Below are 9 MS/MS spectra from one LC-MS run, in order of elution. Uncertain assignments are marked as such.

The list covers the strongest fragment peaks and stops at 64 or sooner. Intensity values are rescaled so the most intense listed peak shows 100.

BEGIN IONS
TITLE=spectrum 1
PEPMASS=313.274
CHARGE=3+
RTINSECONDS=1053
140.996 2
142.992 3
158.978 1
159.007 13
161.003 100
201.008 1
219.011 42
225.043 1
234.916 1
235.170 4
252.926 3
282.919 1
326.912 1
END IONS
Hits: unidentified

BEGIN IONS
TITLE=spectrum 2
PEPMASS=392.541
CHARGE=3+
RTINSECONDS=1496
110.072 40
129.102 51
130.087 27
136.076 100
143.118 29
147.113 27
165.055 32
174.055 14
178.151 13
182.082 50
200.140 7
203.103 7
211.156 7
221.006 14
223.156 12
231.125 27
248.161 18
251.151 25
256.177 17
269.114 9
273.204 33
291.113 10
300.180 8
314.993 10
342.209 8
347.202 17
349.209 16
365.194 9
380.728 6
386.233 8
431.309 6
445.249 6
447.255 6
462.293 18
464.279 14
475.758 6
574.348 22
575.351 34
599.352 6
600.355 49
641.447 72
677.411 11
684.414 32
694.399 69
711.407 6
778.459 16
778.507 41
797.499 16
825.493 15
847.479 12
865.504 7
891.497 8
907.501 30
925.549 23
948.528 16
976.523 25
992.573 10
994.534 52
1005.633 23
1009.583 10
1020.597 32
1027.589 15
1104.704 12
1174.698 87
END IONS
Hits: not identified

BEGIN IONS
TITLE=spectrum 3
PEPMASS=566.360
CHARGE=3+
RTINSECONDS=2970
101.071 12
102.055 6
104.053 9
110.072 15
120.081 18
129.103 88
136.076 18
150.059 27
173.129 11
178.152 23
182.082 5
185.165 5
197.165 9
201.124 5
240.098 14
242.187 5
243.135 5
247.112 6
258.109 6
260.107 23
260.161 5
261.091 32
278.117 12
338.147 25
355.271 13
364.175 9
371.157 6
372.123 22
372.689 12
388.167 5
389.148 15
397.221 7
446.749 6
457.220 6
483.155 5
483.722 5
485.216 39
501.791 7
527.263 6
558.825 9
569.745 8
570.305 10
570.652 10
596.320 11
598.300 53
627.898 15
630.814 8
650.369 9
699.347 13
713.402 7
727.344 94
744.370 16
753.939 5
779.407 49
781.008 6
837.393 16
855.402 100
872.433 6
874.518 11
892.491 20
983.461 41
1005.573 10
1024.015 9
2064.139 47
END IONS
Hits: unknown
Several fragments fit a peptide of similar m/z: AEHFLEQQM, 2+, precursor 566.76. Ions: y(1) 150.059, y(2) 278.117, b(3) 338.147, b(4) 485.216, b(5) 598.300, b(6) 727.344, b(7) 855.402, b(8) 983.461

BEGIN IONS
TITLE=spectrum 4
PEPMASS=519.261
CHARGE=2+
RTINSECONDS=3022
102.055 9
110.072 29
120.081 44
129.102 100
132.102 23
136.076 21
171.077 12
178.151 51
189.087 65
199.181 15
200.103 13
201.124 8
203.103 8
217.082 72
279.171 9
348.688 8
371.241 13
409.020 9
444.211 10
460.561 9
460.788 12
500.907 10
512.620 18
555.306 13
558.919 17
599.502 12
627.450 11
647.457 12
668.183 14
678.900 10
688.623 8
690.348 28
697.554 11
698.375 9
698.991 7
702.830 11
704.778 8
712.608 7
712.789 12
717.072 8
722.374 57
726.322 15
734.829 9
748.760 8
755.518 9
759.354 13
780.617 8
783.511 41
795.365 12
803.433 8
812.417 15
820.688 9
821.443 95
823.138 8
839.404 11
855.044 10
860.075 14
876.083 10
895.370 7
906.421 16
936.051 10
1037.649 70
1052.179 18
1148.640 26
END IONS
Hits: unidentified

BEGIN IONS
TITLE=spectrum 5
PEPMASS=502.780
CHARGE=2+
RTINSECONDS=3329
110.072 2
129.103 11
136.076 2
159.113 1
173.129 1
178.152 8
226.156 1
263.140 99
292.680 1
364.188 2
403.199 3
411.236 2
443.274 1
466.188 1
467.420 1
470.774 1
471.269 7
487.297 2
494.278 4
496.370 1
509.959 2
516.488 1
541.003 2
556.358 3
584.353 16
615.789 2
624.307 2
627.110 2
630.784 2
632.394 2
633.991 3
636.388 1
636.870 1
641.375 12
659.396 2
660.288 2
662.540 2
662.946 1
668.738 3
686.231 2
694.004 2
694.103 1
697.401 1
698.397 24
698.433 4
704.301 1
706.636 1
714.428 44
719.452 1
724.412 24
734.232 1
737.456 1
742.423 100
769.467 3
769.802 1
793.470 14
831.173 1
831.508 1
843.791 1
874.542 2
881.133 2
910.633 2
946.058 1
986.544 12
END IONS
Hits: {"RNTVIGTPF": "high"}
Modifications: none; Explained intensity: 68%; Bonds covered: 4 of 8; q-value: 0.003
Ion assignments: [(263.140, "y(2)"), (292.680, "b(5)²⁺"), (364.188, "y(3)"), (403.199, "y(4)-H2O"), (411.236, "b(8)-H2O²⁺"), (443.274, "a(4)"), (471.269, "b(4)"), (556.358, "a(5)"), (584.353, "b(5)"), (641.375, "b(6)"), (714.428, "a(7)"), (724.412, "b(7)-H2O"), (742.423, "b(7)")]

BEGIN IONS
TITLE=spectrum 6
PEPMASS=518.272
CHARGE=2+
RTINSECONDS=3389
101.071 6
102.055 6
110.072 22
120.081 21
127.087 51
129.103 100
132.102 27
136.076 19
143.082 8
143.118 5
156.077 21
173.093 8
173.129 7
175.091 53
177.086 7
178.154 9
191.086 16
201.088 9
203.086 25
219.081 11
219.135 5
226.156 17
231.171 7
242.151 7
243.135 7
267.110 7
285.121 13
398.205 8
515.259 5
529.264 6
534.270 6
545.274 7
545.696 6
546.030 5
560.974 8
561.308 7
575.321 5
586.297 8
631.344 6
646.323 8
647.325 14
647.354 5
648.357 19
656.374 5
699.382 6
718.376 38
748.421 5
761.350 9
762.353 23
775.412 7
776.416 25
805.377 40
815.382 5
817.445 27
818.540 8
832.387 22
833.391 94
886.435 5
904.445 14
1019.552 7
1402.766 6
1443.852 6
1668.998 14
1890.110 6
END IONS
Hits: no peptide assigned

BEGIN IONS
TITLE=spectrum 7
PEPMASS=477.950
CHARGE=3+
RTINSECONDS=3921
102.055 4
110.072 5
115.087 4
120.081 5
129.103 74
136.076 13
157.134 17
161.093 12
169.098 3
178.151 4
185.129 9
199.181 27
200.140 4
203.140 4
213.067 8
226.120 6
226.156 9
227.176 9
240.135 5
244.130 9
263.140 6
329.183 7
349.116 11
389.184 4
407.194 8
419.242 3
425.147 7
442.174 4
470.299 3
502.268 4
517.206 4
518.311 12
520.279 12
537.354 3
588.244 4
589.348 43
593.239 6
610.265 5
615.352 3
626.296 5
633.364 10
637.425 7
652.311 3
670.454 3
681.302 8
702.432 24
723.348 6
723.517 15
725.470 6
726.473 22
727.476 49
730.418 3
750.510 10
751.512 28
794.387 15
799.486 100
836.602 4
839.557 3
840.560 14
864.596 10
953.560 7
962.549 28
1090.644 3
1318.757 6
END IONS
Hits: {"ILDKYPLAVRPF": "very high"}
Modifications: none; Explained intensity: 42%; Bonds covered: 10 of 11; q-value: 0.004
Ion assignments: [(120.081, "imm F"), (136.076, "imm Y"), (199.181, "a(2)"), (227.176, "b(2)"), (263.140, "y(2)"), (407.194, "int DKY"), (419.242, "y(3)"), (470.299, "b(4)"), (518.311, "y(4)"), (520.279, "int LDKY"), (537.354, "int PLAVR"), (589.348, "y(5)"), (615.352, "b(5)-H2O"), (633.364, "b(5)"), (702.432, "y(6)"), (730.418, "b(6)"), (799.486, "y(7)"), (962.549, "y(8)"), (1090.644, "y(9)"), (1318.757, "y(11)")]

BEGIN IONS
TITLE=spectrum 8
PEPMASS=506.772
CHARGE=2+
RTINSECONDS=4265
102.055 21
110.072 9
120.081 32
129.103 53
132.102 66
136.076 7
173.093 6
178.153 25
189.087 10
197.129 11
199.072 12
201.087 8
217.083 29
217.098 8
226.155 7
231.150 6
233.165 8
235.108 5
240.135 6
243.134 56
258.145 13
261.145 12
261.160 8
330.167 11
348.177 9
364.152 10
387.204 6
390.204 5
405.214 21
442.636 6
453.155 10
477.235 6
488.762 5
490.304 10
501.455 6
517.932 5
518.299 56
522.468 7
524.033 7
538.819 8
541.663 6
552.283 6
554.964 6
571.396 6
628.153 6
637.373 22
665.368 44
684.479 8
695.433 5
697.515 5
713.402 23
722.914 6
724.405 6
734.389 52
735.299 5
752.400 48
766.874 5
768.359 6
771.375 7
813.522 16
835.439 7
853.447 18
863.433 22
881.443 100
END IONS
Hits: {"KEFIFSEL": "high"}
Modifications: none; Explained intensity: 70%; Bonds covered: 6 of 7; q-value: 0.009
Ion assignments: [(102.055, "imm E"), (120.081, "imm F"), (132.102, "y(1)"), (189.087, "int SE-CO"), (199.072, "int SE-H2O"), (217.083, "int SE"), (217.098, "int FS-H2O"), (233.165, "int FI-CO"), (235.108, "int FS"), (240.135, "b(2)-H2O"), (243.134, "y(2)-H2O"), (258.145, "b(2)"), (261.145, "y(2)"), (261.160, "int FI"), (330.167, "y(3)-H2O"), (348.177, "y(3)"), (364.152, "int FSE"), (387.204, "b(3)-H2O"), (390.204, "int EFI"), (405.214, "b(3)"), (477.235, "y(4)-H2O"), (490.304, "a(4)"), (518.299, "b(4)"), (637.373, "a(5)"), (665.368, "b(5)"), (724.405, "a(6)"), (734.389, "b(6)-H2O"), (752.400, "b(6)"), (853.447, "a(7)"), (863.433, "b(7)-H2O"), (881.443, "b(7)")]

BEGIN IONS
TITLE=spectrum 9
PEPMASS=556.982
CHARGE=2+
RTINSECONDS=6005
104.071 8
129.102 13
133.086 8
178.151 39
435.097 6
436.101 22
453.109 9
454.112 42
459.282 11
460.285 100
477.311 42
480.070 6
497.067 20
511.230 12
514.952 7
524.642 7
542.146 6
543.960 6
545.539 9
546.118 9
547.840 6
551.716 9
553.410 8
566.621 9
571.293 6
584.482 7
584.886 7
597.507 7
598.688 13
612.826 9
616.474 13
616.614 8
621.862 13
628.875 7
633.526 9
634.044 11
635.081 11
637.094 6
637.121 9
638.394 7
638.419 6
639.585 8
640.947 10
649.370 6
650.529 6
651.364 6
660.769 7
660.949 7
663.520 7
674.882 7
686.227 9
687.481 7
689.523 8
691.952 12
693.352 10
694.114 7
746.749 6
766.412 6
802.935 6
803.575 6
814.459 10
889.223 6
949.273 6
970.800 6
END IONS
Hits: unknown

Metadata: The sample originates from Homo sapiens. Conditions of this sample: strain: ECN90 beta-cell line; material: pancreatic beta cells; treatment: interferon-alpha; fraction: even HPLC fractions pool. Sample preparation did not include digestion with a protease. The instrument in this experiment was Q Exactive HF.